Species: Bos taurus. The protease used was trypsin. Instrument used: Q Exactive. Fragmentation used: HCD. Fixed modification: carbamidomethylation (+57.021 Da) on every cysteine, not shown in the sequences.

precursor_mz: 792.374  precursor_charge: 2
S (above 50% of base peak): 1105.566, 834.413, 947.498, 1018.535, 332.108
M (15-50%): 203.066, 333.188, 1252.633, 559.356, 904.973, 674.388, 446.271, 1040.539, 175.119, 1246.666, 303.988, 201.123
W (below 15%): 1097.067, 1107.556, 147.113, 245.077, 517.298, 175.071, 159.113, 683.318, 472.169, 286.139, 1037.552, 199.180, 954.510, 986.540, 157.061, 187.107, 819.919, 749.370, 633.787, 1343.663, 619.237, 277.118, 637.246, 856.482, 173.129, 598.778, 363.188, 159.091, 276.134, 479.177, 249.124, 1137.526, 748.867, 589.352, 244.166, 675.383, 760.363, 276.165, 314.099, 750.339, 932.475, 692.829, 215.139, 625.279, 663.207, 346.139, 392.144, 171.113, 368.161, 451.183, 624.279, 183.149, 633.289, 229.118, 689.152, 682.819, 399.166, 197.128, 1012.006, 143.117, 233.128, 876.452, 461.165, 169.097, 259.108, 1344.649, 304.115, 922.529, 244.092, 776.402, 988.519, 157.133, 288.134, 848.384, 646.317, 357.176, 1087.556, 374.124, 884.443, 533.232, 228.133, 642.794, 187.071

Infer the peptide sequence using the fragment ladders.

Since the precursor at m/z 792.374 has charge 2+, its neutral mass is 1582.733 Da.

y series, read from the C-terminus, beginning at water plus a proton (19.018):
y1 175.119: +156.101 = R
y2 276.165: +101.046 = T
y3 333.188: +57.023 = G
y4 446.271: +113.083 = L/I
y5 559.356: +113.085 = L/I
y6 674.388: +115.032 = D
y7 834.413: +160.025 = C(+57.02)
y8 947.498: +113.085 = L/I
y9 1018.535: +71.037 = A
y10 1105.566: +87.031 = S
y11 1252.633: +147.067 = F
What remains between the final y ion and the whole peptide (MH+)? 331.11 = an unread stretch

From a start of one proton (1.007), the b ions read from the N-terminal end:
b2 203.066: +202.059 = a gap that may be A + M, or D + S (this step gives no order)
b3 332.108: +129.042 = E
b4 479.177: +147.069 = F
b6 637.246: +158.069 = a gap that may be A + S, or G + T (this step gives no order)

These singly charged ions give only part of the sequence: <202.059>EFSALCDLLGTR. Read L as L or I.

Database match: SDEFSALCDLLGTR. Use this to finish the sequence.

202.059 = SD (calculated 202.059)
Peptide mass: 1582.730 Da (calculated).

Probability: 99%
Fragment annotation: int. LG-CO = 143.117 | int. LG = 171.113 | a2+ = 175.071 | y1+ = 175.119 | int. DL-CO = 201.123 | b2+ = 203.066 | int. DL = 229.118 | int. DE = 245.077 | int. EF-CO = 249.124 | int. EF-H2O = 259.108 | y2+ = 276.165 | int. EF = 277.118 | a3+ = 304.115 | b3-H2O+ = 314.099 | b3+ = 332.108 | y3+ = 333.188 | int. DEF = 392.144 | y4+ = 446.271 | a4+ = 451.183 | b4-H2O+ = 461.165 | b4+ = 479.177 | y5+ = 559.356 | b6-H2O+ = 619.237 | b6+ = 637.246 | y6+ = 674.388 | y7+ = 834.413 | y8+ = 947.498 | y9+ = 1018.535 | y10-H2O+ = 1087.556 | y10+ = 1105.566 | y11+ = 1252.633